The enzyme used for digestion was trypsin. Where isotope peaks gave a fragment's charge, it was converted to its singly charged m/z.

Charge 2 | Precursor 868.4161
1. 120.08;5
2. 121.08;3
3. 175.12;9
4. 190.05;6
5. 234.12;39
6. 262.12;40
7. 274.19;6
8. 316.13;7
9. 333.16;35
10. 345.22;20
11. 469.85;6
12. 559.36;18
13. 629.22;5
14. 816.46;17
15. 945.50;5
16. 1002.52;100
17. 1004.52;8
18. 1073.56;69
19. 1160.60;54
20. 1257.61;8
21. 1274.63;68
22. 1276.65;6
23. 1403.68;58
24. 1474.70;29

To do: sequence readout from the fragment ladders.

Taking the precursor at m/z 868.4161 with its charge of 2+, we get a neutral mass of 1734.818 Da.

y series, reading in from the C-terminus, initial value water plus a proton (19.018):
y1 175.12: +156.10 = R
y2 274.19: +99.07 = V
y3 345.22: +71.03 = A
y5 559.36: +214.14 = possibly L/I + T
y7 816.46: +257.10 = possibly A + W, or C(+57.02) + P, or E + Q
y8 945.50: +129.04 = E
y9 1002.52: +57.02 = G
y10 1073.56: +71.04 = A
y11 1160.60: +87.04 = S
y12 1274.63: +114.03 = N
y13 1403.68: +129.05 = E
y14 1474.70: +71.02 = A
Whole peptide (MH+) minus the last y ion: 261.12 = possibly F + N

Take a proton (1.007) as the start and read the b series from the N-terminus:
b2 262.12: +261.11 = possibly F + N
b3 333.16: +71.04 = A

These steps get as far as [261.11 Da]AENSAGE[257.10 Da][214.14 Da]AVR, leaving the gaps open.

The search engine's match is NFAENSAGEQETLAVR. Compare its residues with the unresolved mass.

The gap of 261.11 is NF, calculated 261.111.
The gap of 257.10 is QE, calculated 257.101.
The gap of 214.14 is TL, calculated 214.132.
The whole peptide comes to 1734.817 Da, against 1734.818 measured.

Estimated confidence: 0.99
Identified fragments: 175.12 is y1 +R; 274.19 is y2 +V; 345.22 is y3 +A; 559.36 is y5 +TL; 816.46 is y7 +QE; 945.50 is y8 +E; 1002.52 is y9 +G; 1073.56 is y10 +A; 1160.60 is y11 +S; 1274.63 is y12 +N; 1403.68 is y13 +E; 1474.70 is y14 +A; 262.12 is b2 +NF; 333.16 is b3 +A; 1257.61 is y12-NH3; 316.13 is b3-NH3; 234.12 is a2; 120.08 is Imm-F